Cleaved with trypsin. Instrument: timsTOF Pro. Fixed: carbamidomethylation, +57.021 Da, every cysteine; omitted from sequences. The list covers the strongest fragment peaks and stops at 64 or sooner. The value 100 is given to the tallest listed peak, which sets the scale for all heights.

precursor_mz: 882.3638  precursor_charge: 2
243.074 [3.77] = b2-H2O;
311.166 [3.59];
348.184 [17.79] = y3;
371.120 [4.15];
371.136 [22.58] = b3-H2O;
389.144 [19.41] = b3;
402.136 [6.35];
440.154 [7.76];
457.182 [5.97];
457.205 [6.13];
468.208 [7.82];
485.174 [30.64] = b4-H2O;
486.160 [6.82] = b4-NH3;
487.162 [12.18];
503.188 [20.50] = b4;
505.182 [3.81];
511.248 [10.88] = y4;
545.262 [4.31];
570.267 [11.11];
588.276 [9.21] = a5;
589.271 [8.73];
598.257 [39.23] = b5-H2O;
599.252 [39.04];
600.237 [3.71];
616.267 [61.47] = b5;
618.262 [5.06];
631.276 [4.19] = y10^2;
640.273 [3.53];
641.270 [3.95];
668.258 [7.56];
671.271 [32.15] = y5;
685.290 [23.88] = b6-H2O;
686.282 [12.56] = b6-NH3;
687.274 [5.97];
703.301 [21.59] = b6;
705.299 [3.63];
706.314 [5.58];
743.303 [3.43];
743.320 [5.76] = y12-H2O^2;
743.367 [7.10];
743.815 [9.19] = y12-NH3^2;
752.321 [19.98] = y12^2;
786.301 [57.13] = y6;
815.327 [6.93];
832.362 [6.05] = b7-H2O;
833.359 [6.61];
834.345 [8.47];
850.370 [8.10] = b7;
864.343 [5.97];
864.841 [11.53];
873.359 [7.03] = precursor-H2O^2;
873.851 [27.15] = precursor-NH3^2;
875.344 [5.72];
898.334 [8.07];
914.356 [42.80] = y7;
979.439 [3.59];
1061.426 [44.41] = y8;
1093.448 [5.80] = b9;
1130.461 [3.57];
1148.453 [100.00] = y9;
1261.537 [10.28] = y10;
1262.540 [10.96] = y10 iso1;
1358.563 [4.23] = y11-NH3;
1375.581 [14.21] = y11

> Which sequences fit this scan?
EMQNLSFQDCYSNK
Probability: 0.99
Next best: none

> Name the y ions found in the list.
y3, y4, y5, y6, y7, y8, y9, y10, y11 and y12.

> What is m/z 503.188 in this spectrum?
For m/z 503.188, the assignment is b4: the first 4 residues (EMQN), charge 1+.

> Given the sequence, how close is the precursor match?
Calculated m/z 882.3718 implies an error of -9.1 ppm.

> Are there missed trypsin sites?
There are none.